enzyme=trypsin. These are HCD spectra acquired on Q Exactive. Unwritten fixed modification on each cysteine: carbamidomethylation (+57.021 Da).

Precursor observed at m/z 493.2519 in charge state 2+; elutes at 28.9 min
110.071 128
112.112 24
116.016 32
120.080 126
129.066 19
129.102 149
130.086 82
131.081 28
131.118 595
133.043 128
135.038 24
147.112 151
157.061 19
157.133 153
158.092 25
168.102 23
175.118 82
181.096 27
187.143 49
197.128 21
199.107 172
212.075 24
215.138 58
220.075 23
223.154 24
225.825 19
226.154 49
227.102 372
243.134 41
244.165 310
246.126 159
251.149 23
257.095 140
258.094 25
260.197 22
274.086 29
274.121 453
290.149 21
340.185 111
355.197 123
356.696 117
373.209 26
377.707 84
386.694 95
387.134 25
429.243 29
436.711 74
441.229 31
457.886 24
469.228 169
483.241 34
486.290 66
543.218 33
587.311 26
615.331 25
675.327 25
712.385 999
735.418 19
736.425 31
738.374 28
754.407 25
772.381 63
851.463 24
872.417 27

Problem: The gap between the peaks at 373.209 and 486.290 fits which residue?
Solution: The gap amounts to 113.081; the matching residue is leucine or isoleucine (L/I) at residue mass 113.084.

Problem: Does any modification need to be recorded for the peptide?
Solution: No, none to report.

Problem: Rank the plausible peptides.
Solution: LCPEIEPK
Confidence: 99%
Runners-up: none

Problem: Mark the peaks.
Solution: 712.385 y6 | 274.121 b2 | 227.102 int PE | 244.165 y2 | 199.107 int PE-CO | 469.228 int PEIE | 246.126 a2 | 147.112 y1 | 129.102 y1-H2O | 133.043 immonium C(cam) | 355.197 y3-H2O | 356.696 y6++ | 340.185 int PEI | 130.086 y1-NH3 | 436.711 y7++ | 486.290 y4 | 215.138 int EI-CO | 226.154 y2-H2O | 243.134 int EI | 872.417 y7 | 373.209 y3 | 387.134 int CPE | 615.331 y5

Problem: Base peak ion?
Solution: The ion y6 gives the peak at m/z 712.385; it corresponds to the last 6 residues (PEIEPK), charge 1+.

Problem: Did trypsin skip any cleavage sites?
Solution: No, none.

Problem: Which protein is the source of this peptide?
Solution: SWI/SNF complex subunit SMARCC2 (SMARCC2, Q8TAQ2), residues 144 to 151.

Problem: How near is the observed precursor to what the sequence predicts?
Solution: Since the calculated m/z is 493.2548, the error works out to -5.9 ppm.